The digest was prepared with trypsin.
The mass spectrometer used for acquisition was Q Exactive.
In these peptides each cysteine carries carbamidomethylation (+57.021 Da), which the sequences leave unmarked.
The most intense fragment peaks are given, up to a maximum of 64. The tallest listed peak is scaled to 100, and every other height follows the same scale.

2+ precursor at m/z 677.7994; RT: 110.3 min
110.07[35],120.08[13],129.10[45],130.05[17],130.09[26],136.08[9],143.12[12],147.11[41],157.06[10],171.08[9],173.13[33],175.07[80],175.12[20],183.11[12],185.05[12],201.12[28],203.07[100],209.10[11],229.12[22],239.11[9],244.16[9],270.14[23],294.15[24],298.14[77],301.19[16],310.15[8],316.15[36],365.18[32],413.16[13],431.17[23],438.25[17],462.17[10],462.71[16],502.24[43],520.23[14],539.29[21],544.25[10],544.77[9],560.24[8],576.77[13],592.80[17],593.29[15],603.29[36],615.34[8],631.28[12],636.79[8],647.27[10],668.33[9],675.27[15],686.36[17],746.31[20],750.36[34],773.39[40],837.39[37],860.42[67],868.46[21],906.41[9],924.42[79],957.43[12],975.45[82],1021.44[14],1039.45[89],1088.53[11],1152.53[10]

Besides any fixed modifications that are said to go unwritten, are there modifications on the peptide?
Yes, specifically oxidation on M11.

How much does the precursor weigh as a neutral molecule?
Mass (neutral) 1353.584 Da, computed as (m/z − 1.00728) × 2.

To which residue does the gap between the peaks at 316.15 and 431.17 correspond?
Delta = 115.02; match: aspartate (D) (residue mass 115.03).

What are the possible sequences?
{"DSLDSSFTHAM(ox)K": 0.99}

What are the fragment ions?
{"b2+": 203.07, "y9+": 1039.45, "y9-CH4SO+": 975.45, "a2+": 175.07, "y8+": 924.42, "b3-H2O+": 298.14, "y8-CH4SO+": 860.42, "y1-H2O+": 129.10, "y4+": 502.24, "y1+": 147.11, "y7-CH4SO+": 773.39, "y7+": 837.39, "y5+": 603.29, "b3+": 316.15, "Imm-H": 110.07, "y6+": 750.36, "int. SL-CO": 173.13, "y3+": 365.18, "int. SL": 201.12, "y1-NH3+": 130.09, "y2+": 294.15, "b4+": 431.17, "int. LD": 229.12, "y5-CH4SO+": 539.29, "y6-CH4SO+": 686.36, "y4-CH4SO+": 438.25, "y3-CH4SO+": 301.19, "y8++": 462.71, "y9-H2O+": 1021.44, "y9++": 520.23, "b4-H2O+": 413.16, "y10++": 576.77, "Imm-F": 120.08, "int. SL-H2O": 183.11, "b2-H2O+": 185.05, "y10-CH4SO+": 1088.53, "int. HA": 209.10, "y10+": 1152.53, "y8-H2O+": 906.41, "y10-CH4SO++": 544.77, "int. TH": 239.11, "int. THA": 310.15}

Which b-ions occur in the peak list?
b2, b3 and b4.

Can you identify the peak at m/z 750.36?
What appears at m/z 750.36 is y6+, namely the last 6 residues (FTHAMK), charge 1+.